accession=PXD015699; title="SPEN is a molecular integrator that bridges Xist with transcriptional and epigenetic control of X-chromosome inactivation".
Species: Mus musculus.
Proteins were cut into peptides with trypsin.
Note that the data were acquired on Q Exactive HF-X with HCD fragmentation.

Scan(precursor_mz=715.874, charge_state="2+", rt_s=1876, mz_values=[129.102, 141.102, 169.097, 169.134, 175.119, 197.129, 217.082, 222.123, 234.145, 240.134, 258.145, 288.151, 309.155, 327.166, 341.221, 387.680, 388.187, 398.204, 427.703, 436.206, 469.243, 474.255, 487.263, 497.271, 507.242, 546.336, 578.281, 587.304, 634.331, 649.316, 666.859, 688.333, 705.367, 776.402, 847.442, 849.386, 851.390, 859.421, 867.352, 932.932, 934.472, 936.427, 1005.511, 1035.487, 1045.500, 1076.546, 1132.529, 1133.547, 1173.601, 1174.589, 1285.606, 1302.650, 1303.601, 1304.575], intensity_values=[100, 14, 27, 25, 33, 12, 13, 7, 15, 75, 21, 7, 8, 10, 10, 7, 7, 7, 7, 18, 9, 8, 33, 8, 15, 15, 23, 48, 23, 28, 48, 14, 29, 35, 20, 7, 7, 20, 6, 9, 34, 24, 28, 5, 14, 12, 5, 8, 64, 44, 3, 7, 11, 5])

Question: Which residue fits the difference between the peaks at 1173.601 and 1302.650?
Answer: The step is 129.049; glutamate (E) has residue mass 129.043 and matches it.

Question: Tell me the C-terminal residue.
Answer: R (arginine).

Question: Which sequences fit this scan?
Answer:
1. KEPAASAAAFPSQR, probability 0.99

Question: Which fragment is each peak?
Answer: 141.102 int. PA-CO, 169.097 int. PA, 175.119 y1, 240.134 b2-H2O, 258.145 b2, 327.166 int. PAAS, 398.204 int. PAASA, 469.243 int. PAASAA, 487.263 y4, 497.271 b5, 587.304 y12++, 634.331 y5, 705.367 y6, 776.402 y7, 847.442 y8, 934.472 y9, 1005.511 y10, 1076.546 y11, 1173.601 y12, 1285.606 y13-NH3, 1302.650 y13

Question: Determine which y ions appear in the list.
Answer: y1, y4, y5, y6, y7, y8, y9, y10, y11, y12 and y13.